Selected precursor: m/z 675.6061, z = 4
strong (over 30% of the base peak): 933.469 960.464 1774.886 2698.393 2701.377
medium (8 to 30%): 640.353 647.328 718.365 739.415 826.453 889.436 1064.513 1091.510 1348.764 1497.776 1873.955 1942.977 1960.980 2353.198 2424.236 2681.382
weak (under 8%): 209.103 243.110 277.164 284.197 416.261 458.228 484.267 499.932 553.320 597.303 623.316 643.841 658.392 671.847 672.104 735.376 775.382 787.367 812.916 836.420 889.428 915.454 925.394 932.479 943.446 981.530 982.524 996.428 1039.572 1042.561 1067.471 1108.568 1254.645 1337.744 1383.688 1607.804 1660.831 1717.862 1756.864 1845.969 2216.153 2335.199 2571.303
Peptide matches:
1. KFAHGTMLRPVVC[+57.0215]YGGVSVSHQLR | 99%
Precursor error: +0.2 ppm; Cleavages seen: 15 of 23; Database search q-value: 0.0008; Precursor neutral mass: 2698.395 Da
Peak identities:
1774.886: b_16
640.353: y_5
826.453: y_7
1497.776: b_13
2353.198: y_21
1942.977: b_18-H2O
1960.980: b_18
1873.955: b_17
739.415: y_6
2424.236: y_22
1717.862: b_15
553.320: y_4
1337.744: b_12
416.261: y_3
2571.303: y_23
1756.864: b_16-H2O
2216.153: y_20
1845.969: a_17
1660.831: b_14
484.267: b_4
2335.199: y_21-H2O
277.164: y_4²⁺
499.932: b_13³⁺
1039.572: y_10
1108.568: y_20²⁺
1254.645: b_23-NH3²⁺
1042.561: b_9

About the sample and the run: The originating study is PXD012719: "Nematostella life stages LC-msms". Sample source (organism): Nematostella vectensis. Proteins were subjected to digestion with trypsin. Source instrument: Q Exactive. Note that fragments of known charge are reported as if singly charged.